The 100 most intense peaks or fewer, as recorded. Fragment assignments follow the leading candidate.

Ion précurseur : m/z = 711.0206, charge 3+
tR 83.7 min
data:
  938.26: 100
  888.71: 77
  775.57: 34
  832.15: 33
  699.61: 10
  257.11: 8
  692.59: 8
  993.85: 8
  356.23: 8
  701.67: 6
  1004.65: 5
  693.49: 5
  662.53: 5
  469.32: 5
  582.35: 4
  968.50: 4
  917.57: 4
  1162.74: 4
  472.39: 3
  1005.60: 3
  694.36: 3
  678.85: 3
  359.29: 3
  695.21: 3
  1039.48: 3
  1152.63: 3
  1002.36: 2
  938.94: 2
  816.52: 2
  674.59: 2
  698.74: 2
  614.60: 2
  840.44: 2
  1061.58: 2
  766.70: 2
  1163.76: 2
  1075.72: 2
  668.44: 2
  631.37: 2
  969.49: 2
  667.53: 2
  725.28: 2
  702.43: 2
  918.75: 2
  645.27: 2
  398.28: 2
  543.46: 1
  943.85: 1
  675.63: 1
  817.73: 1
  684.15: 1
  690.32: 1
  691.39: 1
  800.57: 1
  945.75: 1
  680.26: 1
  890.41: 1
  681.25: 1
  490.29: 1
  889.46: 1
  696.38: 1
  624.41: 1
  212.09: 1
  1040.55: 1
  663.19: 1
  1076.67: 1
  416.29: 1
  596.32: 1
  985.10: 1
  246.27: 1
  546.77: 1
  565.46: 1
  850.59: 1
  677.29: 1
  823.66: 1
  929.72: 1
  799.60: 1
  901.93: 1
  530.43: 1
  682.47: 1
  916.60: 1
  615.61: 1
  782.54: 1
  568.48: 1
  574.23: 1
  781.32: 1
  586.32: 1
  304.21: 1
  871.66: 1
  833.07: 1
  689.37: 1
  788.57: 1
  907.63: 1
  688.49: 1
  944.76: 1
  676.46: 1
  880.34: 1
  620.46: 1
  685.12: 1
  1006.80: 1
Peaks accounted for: 257.11 [b2], 356.23 [b3], 469.32 [b4], 775.57 [y12²⁺], 832.15 [y13²⁺], 840.44 [y6], 888.71 [y14²⁺], 938.26 [y15²⁺], 968.50 [y7], 969.49 [y7 M+1], 993.85 [y16-NH3²⁺], 1039.48 [y8], 1040.55 [y8 M+1], 1152.63 [y9]
Possible peptides:
  (cam)-AQVILPYHLAQDEYEER, 85%
  something unlisted, 15%
Modified residues: carbamidomethylation on the N-terminus
Calculated monoisotopic mass: 2130.0382 Da
Backbone bonds with an ion: 8 of 16
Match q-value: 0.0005
Protein: Adenylosuccinate synthetase (purA, P65884)
Position in protein: 102-118
Organism: Staphylococcus aureus
Precursor neutral mass: 2130.040 Da

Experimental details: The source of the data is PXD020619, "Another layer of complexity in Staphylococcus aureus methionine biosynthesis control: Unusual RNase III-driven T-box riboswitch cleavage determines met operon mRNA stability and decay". The sample was sourced from Staphylococcus aureus subsp. aureus str. Newman. Sample conditions: strain: Newman; material: cells; medium: chemically defined medium without methionine; treatment: methionine addition after methionine deprivation; dose: 10 mM methionine; time: 60 min after methionine addition; method: Orbitrap Elite, label-free. Enzyme: trypsin. Fragmentation | CID. Fragment masses are of low resolution, good to about 0.5 m/z.